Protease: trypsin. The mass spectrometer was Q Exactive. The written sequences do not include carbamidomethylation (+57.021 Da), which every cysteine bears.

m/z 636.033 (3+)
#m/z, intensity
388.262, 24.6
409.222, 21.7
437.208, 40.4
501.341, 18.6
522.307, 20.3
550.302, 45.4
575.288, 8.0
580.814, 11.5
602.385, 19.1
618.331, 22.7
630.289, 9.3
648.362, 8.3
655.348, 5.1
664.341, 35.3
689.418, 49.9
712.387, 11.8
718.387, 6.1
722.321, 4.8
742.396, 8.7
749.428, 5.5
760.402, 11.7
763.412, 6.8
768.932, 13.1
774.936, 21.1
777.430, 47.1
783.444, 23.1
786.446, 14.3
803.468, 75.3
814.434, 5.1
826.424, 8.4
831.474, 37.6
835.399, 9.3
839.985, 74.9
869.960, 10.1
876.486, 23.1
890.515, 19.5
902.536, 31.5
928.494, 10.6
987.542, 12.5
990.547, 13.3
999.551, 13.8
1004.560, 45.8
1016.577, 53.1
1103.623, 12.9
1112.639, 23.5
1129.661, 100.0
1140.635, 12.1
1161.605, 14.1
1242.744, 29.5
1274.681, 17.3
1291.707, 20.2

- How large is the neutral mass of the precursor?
  1905.077 Da, i.e. (m/z − 1.00728) × 3.

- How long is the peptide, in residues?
  17 residues long.

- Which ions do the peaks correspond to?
  388.26 [y3 +LQK], 501.34 [y4 +L], 602.39 [y5 +T], 689.42 [y6 +S], 803.47 [y7 +N], 902.54 [y8 +V], 1016.58 [y9 +N], 1129.66 [y10 +L], 1242.74 [y11 +I], 783.44 [y14^2+ +ADH], 839.99 [y15^2+ +L], 664.34 [b6], 777.43 [b7 +I], 890.52 [b8 +L], 1004.56 [b9 +N], 1103.62 [b10 +V], 786.45 [y7-17], 999.55 [y9-17], 1112.64 [y10-17], 774.94 [y14-17^2+], 831.47 [y15-17^2+], 760.40 [b7-17], 987.54 [b9-17]

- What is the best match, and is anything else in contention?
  {"NLLADHILNVNSTLLQK": "very strong"}

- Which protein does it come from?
  16S rRNA processing protein RimM family (C24_LOCUS24707, A0A5S9YCN4), residues 320 to 336 (not unique: other genes encoding it, 3).